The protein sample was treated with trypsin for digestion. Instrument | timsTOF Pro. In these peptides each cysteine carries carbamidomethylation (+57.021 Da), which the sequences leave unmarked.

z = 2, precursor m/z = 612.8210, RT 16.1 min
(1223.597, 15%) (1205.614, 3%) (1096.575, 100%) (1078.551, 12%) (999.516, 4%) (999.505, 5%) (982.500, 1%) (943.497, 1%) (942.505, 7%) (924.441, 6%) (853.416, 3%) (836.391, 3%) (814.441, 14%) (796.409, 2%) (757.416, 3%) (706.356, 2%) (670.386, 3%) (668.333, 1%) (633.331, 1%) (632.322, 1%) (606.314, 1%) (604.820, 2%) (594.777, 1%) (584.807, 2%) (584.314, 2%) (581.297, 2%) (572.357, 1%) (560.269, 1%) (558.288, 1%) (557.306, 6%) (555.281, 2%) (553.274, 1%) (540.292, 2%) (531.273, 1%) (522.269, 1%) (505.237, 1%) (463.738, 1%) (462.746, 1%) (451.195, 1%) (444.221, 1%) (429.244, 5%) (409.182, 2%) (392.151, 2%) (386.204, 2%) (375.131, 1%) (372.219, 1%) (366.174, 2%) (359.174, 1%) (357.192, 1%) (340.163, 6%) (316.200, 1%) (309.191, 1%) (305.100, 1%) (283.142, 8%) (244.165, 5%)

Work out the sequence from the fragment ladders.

With m/z 612.8210 and charge 2+, the precursor has a neutral mass of 1223.627 Da.

y series | from C-terminus | start H2O + H+ (19.018):
y2 244.165: +225.147 = a gap (could be K + P, in either order)
y3 372.219: +128.054 = Q
y4 429.244: +57.025 = G
y5 557.306: +128.062 = Q
y6 670.386: +113.080 = L/I
y7 757.416: +87.030 = S
y8 814.441: +57.025 = G
y9 942.505: +128.064 = Q
y10 999.516: +57.011 = G
y11 1096.575: +97.059 = P
MH+ - last y ion: 128.06 = a gap (could be Q, or A + G, in either order)

b fragments, read from the N-terminus, starting with one proton (1.007):
b 283.142: +282.135 = a gap, left open
b 668.333: +385.191 = a gap, left open
b 796.409: +128.076 = Q
b 853.416: +57.007 = G
The gap from the last b ion to the whole peptide (MH+, less water) is 353.21, which corresponds to a gap, left open

Together the steps give <128.06>PGQGSLQGQ<225.147>, with each open stretch written as its mass. Mass does not tell L from I, so L stands for either.

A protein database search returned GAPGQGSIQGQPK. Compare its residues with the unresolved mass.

128.06: GA, 128.059 by calculation
225.147: PK, 225.148 by calculation
Calculated mass 1223.626 Da; observed 1223.627 Da.

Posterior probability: 99%
Labelled peaks:
  244.165 y(2)
  283.142 b(4)
  340.163 PGQG internal
  372.219 y(3)
  386.204 QGSI internal
  429.244 y(4)
  451.195 b(6)-NH3
  462.746 y(9)-H2O++
  557.306 y(5)
  584.314 y(12)++
  668.333 b(8)
  670.386 y(6)
  757.416 y(7)
  796.409 b(9)
  814.441 y(8)
  836.391 b(10)-NH3
  853.416 b(10)
  942.505 y(9)
  982.500 y(10)-NH3
  999.516 y(10)
  1078.551 y(11)-H2O
  1096.575 y(11)